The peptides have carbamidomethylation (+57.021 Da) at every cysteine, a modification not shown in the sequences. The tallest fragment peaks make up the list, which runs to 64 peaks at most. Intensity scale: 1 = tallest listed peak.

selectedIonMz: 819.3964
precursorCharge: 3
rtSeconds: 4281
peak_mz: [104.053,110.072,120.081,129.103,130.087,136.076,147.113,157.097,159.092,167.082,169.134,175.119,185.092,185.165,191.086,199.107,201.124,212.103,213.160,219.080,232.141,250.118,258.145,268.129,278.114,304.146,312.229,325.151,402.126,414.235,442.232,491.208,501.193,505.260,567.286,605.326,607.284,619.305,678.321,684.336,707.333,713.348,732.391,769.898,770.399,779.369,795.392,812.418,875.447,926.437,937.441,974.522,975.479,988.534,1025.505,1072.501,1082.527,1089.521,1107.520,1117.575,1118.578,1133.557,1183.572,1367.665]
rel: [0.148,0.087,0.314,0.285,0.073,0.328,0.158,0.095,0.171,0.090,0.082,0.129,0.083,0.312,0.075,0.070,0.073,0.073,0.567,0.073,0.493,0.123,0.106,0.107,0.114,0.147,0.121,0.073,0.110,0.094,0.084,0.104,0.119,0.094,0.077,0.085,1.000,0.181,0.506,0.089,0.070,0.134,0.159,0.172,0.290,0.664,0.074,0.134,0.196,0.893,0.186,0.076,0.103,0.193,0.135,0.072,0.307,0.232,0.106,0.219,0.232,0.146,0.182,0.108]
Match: VLVNDGDVYNPSTGVFTAPYDGR
ID confidence: very high, 99%
Next best: none
Modifications: none
Chemical formula: C109H162N28O37
Theoretical neutral mass: 2455.1656 Da
Precursor mass error: +0.7 ppm
Cleavages seen: 15 of 22
Protein: EMILIN-2 (EMILIN2, Q9BXX0)
Protein positions: 929-951
Taxon: Homo sapiens
Precursor neutral mass: 2455.167 Da
Order not shown by the fragments: V1-L2, N4-D7, P11-S12, P19-D21
Fragment assignments: y5 (607.284), y8 (926.437), y7 (779.369), b2 (213.160), y6 (678.321), y2 (232.141), immonium Y (136.076), immonium F (120.081), a2 (185.165), y10 (1082.527), int GV-CO (129.103), b10 (1089.521), y11 (1183.572), y5++ (304.146), y9 (1025.505), b7 (713.348), b8 (812.418), y1 (175.119), int YN-CO (250.118), b3 (312.229), int YN (278.114), int NDGD (402.126), y13 (1367.665), int TGV (258.145), b9 (975.479), int GV (157.097), int PS-H2O (167.082), y13++ (684.336), int LVND (442.232), int PS (185.092), b8-NH3 (795.392), int NP (212.103), b10-NH3 (1072.501)

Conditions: The sample derives from Homo sapiens. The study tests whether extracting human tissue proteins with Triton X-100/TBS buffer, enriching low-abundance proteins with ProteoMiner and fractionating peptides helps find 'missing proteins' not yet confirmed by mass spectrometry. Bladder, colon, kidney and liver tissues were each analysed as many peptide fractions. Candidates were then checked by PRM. Recorded for this sample: material: kidney tissue; method: LC-MS/MS, Q Exactive HF. Protein cleavage by trypsin. Fragmentation: HCD.